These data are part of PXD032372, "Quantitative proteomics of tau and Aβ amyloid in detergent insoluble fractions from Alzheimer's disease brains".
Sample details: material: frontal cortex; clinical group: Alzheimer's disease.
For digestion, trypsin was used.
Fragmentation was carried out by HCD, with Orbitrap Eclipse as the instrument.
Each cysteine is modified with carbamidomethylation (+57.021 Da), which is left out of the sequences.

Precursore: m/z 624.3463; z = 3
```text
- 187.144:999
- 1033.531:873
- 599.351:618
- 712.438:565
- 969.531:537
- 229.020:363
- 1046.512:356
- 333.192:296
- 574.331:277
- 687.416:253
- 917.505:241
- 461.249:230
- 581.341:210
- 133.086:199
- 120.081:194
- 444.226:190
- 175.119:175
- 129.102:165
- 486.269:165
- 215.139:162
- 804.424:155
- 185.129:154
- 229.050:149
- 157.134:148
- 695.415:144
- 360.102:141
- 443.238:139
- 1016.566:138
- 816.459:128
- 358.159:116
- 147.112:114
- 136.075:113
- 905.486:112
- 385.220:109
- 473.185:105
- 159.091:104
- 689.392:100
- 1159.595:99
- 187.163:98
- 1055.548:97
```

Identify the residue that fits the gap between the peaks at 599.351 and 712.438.
Gap: 113.087 | Match: leucine or isoleucine (L/I) | Residue mass: 113.084

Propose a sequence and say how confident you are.
#1 KQQTIILDDELIQWK, confident, 99%

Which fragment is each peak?
187.14 internal TI-CO, 599.35 b5, 712.44 b6, 1046.51 y8, 333.19 y2, 574.33 y4, 687.42 y5, 461.25 y3, 581.34 b5-H2O, 120.08 b2-H2O++, 444.23 y3-NH3, 129.10 y1-H2O, 486.27 b4, 215.14 internal TI, 360.10 internal DDE, 443.24 y3-H2O, 816.46 y6, 358.16 internal DEL, 147.11 y1, 385.22 b3, 473.19 internal LDDE, 159.09 W immonium, 1159.60 y9

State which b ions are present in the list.
b3, b4, b5 and b6.

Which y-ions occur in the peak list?
y1, y2, y3, y4, y5, y6, y8 and y9.

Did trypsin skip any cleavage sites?
n = 1; after K1.

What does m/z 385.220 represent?
The signal at m/z 385.220 corresponds to b3, namely the first 3 residues (KQQ), charge 1+.